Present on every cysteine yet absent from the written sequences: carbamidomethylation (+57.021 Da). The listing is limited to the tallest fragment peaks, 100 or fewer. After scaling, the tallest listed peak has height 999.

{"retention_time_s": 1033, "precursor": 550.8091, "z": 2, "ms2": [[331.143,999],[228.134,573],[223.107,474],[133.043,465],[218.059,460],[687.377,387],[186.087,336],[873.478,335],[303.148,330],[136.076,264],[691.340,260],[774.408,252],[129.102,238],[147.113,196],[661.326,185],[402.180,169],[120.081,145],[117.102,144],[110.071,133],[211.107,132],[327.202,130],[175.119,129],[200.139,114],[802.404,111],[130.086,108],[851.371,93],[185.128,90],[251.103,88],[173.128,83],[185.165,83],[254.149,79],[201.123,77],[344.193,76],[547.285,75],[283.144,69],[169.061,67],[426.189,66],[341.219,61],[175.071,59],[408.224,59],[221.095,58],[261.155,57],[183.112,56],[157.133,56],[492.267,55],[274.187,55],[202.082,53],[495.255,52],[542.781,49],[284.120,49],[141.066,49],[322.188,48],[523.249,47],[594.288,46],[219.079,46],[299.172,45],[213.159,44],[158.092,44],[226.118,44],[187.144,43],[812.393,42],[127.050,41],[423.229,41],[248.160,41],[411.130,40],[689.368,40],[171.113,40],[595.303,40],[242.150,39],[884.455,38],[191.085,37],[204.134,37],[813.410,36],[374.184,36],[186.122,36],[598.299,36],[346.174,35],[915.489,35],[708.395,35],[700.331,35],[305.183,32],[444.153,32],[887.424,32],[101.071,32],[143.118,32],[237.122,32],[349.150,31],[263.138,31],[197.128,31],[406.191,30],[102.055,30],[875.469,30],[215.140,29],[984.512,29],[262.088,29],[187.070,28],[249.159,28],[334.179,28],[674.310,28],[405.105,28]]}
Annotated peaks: y1 +R = 175.119, y2 +V = 274.187, y5 +GSE = 547.285, y6 +N = 661.326, y7 +L = 774.408, y8 +V = 873.478, b2 +VQ = 228.134, b3 +V = 327.202, y1-NH3 = 158.092, y9-NH3 = 984.512, y9-H2O^2 = 492.267, b2-NH3 = 211.107, a2 = 200.139, imm. Q = 101.071, imm. E = 102.055
Suggested sequence: VQVLNGSEVR, probability 99%
PTMs: none | Formula: C46H81N15O16 | Monoisotopic mass: 1099.5986 Da | Explained intensity: 21% | Bond coverage: 6 of 9

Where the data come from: organism=Arabidopsis thaliana. The sample: material: anthers; time: flower stage 12-15; genotype: QQS overexpression (35S:QQS-Flag); extract: anti-FLAG immunoprecipitation. The peptides come from proteins digested with trypsin. MS/MS on LTQ, fragmentation by HCD.